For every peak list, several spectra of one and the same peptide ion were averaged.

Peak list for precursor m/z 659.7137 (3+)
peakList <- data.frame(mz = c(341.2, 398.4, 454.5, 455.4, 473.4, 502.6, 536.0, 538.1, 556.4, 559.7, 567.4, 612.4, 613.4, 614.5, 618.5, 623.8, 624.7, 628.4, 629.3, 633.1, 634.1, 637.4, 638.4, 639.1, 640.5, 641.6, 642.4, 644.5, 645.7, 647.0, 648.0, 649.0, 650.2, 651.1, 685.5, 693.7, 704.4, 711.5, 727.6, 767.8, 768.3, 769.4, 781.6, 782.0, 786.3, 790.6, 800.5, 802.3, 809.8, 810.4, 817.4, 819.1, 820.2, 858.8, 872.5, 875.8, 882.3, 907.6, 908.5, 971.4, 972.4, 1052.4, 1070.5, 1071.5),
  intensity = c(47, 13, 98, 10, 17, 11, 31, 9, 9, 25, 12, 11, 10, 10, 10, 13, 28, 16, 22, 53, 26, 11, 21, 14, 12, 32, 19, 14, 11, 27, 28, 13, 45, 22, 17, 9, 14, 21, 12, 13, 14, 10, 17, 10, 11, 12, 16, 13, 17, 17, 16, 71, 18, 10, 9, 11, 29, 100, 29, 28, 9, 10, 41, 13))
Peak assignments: 341.2 (y3 +PPK) | 398.4 (y4 +G) | 612.4 (y6 +TL) | 810.4 (y8 +VV) | 907.6 (y9 +P) | 454.5 (y9++) | 647.0 (y13++) | 817.4 (y16++ +VLE) | 882.3 (y17++ +E) | 556.4 (b5) | 786.3 (b7 +ET) | 971.4 (b9 +QG) | 1070.5 (b10 +V) | 536.0 (b10++) | 790.6 (b15++) | 819.1 (b16++ +G) | 711.5 (y7 or y14++) | 768.3 (b7-H2O or y15++) | 908.5 (y9 isotope) | 972.4 (b9 isotope) | 1071.5 (b10 isotope)
Best match: TLEVLETQGVPVVTLGPPK 0.99
Mods: none
Chemical formula: C90H153N21O28
Monoisotopic mass: 1976.1194 Da
Backbone bonds with an ion: 11 of 18
Protein match: Pseudouridine-metabolizing bifunctional protein C1861.05 (SPBC1861.05, Q9USY1)
Order not fixed by the main ion series: T1-L2, V4-L5, Q8-G9, T14-L15, P17-K19

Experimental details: The sample originates from Schizosaccharomyces pombe. Fragmentation mode: CID. Low-resolution MS/MS; allow 0.5 m/z on fragment masses.